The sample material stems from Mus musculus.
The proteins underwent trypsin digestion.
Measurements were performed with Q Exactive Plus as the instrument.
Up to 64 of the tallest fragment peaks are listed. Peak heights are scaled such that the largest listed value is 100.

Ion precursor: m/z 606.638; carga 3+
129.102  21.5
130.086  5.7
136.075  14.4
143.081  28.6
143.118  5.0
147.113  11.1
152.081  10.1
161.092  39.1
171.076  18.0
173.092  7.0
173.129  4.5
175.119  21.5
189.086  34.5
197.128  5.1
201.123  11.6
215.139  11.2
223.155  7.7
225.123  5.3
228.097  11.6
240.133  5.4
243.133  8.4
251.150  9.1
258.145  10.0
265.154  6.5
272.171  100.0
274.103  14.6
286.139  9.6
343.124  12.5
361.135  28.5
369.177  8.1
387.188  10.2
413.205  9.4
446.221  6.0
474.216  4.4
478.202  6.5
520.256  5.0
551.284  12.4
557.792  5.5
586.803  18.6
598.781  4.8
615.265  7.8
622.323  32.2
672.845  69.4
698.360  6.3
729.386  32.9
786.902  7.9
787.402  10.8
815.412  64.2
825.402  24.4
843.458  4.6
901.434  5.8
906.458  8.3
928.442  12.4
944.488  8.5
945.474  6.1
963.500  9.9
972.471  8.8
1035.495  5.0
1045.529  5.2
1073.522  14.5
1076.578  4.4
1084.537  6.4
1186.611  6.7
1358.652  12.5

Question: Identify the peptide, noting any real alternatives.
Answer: STGDITAAGVTEASREPR - very strong

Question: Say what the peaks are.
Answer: {"int AA": 143.081, "a2": 161.092, "b2-H2O": 171.076, "int TA": 173.092, "int VT-CO": 173.129, "y1": 175.119, "b2": 189.086, "int IT-H2O": 197.128, "int VT": 201.123, "int IT": 215.139, "b3-H2O": 228.097, "int GVT-H2O": 240.133, "int GVT": 258.145, "y2": 272.171, "int TGD": 274.103, "int GDI": 286.139, "b4-H2O": 343.124, "b4": 361.135, "int TGDI": 387.188, "a5": 446.221, "b5": 474.216, "y10(2+)": 551.284, "y11(2+)": 586.803, "y12(2+)": 622.323, "y13(2+)": 672.845, "y6-NH3": 698.360, "y14(2+)": 729.386, "y15(2+)": 786.902, "y15(2+) M+1": 787.402, "y16(2+)": 815.412, "y8-NH3": 928.442, "y8": 945.474, "y10-NH3": 1084.537}

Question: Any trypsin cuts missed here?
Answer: Cleavage did not occur after R15; the total is 1.

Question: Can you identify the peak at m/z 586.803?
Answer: m/z 586.803 is identified as y11(2+), representing the last 11 residues (AGVTEASREPR), charge 2+.

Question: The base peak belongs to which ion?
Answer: Ion y2 is the peak at m/z 272.171: the last 2 residues (PR), charge 1+.

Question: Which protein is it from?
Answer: Tight junction protein 2 (Tjp2, Q9Z0U1), residues 441 to 458.